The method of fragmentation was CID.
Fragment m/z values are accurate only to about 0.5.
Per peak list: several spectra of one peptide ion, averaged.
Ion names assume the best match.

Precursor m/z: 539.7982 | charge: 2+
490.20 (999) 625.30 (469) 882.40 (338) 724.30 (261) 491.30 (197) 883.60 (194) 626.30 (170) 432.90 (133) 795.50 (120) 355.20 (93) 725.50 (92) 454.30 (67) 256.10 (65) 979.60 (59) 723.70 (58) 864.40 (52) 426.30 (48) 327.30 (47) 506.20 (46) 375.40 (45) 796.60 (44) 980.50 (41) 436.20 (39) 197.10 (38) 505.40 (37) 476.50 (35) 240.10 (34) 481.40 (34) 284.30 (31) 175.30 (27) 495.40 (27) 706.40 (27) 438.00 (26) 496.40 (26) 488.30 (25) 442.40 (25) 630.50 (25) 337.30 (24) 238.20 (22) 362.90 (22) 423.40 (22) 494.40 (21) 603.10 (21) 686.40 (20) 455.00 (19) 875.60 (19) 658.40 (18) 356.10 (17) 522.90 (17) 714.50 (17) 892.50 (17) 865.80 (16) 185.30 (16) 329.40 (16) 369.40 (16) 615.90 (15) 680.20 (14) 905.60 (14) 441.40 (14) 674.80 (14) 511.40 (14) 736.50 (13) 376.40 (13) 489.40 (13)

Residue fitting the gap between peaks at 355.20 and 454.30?
The difference is 99.10, which corresponds to valine (V), residue mass 99.07.

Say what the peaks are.
  175.30 y1
  375.40 y3
  625.30 y5
  724.30 y6
  362.90 y6++
  795.50 y7
  882.40 y8
  979.60 y9
  490.20 y9++
  197.10 b2
  284.30 b3
  355.20 b4
  454.30 b5
  706.40 y6-H2O
  864.40 y8-H2O
  432.90 y8-H2O++
  337.30 b4-H2O
  436.20 b5-H2O
  686.40 b7-H2O
  327.30 a4
  426.30 a5
  356.10 b4 M+1
  376.40 y3 M+1
  626.30 y5 M+1
  796.60 y7 M+1
  883.60 y8 M+1
  980.50 y9 M+1

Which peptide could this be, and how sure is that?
{"VPSAVSYTVR": 0.99}